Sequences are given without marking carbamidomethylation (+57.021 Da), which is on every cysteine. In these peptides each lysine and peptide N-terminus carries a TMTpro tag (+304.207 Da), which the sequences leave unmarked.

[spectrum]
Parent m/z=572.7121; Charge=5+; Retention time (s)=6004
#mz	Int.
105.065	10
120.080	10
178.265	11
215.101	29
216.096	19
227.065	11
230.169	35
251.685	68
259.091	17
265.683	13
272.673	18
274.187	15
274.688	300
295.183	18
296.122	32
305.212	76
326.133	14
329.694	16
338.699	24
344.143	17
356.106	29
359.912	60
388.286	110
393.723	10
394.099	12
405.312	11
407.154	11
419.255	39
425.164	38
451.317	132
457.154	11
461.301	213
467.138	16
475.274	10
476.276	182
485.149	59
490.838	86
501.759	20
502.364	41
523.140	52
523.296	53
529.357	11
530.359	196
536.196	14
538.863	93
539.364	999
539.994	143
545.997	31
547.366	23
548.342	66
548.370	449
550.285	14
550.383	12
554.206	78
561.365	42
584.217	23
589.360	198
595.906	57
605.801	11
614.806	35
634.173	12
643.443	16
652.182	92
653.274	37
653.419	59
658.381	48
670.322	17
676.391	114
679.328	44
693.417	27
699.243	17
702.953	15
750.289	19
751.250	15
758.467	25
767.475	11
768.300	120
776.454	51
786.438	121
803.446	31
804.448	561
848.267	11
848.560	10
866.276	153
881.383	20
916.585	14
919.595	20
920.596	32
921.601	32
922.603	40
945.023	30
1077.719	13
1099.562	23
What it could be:
1. NGLSQPS(ph)EEEVDIPKPK (98%)
Monoisotopic mass: 2858.5248 Da
Error: -0.3 ppm
Intensity explained: 66%
Cleavages seen: 13 of 16
Precursor neutral mass: 2858.524 Da
Residues the ladder does not order: P6-E9
What each peak is:
ion	m/z
y1	451.32
y2	548.37
y2(2+)	274.69
y3(2+)	490.84
y4	1077.72
y4(2+)	539.36
y4(3+)	359.91
y5(2+)	595.91
y6(2+)	653.42
y7(2+)	702.95
y8(2+)	767.48
b1	419.26
b2	476.28
b3	589.36
b4	676.39
b5	804.45
y2-H2O	530.36
y8-H2O(2+)	758.47
b4-H2O	658.38
b5-H2O	786.44
b8-H3PO4	1099.56
a3	561.37
a5	776.45
int(VD)	215.10
int(SQ)	216.10
int(EE)	259.09
int(EVD-H2O)	326.13
int(EVD)	344.14
int(PS(ph)E)	394.10
int(PS(ph)EE)	523.14
int(IPK)	643.44
int(PS(ph)EEE)	652.18
int(PS(ph)EEEV)	751.25
tag ion	305.21

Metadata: Sample details: fraction: 6. The protein sample was treated with trypsin for digestion. The method of fragmentation was HCD.